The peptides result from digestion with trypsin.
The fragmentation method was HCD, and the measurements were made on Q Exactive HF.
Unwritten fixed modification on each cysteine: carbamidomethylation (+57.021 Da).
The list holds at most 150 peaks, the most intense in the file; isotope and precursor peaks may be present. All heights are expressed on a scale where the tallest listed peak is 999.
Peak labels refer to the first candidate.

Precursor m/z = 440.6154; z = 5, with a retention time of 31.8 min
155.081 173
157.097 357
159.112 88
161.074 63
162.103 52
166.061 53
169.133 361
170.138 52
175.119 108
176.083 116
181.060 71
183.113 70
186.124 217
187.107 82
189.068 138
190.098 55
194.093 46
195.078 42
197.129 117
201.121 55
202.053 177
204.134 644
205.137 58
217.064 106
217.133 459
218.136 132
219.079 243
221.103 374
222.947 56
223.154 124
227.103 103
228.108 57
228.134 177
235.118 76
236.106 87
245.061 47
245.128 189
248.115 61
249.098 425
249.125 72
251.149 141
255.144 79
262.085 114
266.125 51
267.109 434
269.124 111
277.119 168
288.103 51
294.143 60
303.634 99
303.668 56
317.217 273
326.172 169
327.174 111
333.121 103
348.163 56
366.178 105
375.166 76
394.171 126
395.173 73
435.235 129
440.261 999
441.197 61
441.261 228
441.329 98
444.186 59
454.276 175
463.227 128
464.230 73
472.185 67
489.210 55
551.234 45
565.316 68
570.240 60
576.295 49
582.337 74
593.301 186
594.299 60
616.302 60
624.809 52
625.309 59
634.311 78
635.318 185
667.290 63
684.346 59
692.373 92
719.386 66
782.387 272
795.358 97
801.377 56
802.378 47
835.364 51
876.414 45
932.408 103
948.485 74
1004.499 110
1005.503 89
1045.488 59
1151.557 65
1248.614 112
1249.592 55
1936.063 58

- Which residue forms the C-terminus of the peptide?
  K, that is, lysine.

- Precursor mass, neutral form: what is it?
  2198.041 Da, which is the difference m/z − 1.00728 multiplied by 5.

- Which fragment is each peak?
    204.134 y2+
  317.217 y3+
  159.112 y3++
  454.276 y4+
  582.337 y5+
  719.386 y6+
  1004.499 y10+
  1151.557 y11+
  576.295 y11++
  1248.614 y12+
  624.809 y12++
  157.097 b2+
  228.134 b3+
  375.166 b4+
  489.210 b5+
  186.124 y2-H2O+
  187.107 y2-NH3+
  565.316 y5-NH3+
  616.302 y12-NH3++
  472.185 b5-NH3+
  326.172 internal PVE
  333.121 internal AM[Oxidation]N
  348.163 internal VEH-H2O
  366.178 internal VEH
  463.227 internal PVEH
  205.137 y2+ M+1
  464.230 internal PVEH M+1
  625.309 y12++ M+1
  1005.503 y10+ M+1

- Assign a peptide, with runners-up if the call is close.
  GVAM[Oxidation]NPVEHPFGGGNHQHIGK 0.99

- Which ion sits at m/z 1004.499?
  That peak, m/z 1004.499, is y10+: the last 10 residues (GGGNHQHIGK), charge 1+.

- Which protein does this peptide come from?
  Large ribosomal subunit protein uL2 (RPL8, P62917, Homo sapiens), residues 201 to 221.

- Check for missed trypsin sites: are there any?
  No site was missed.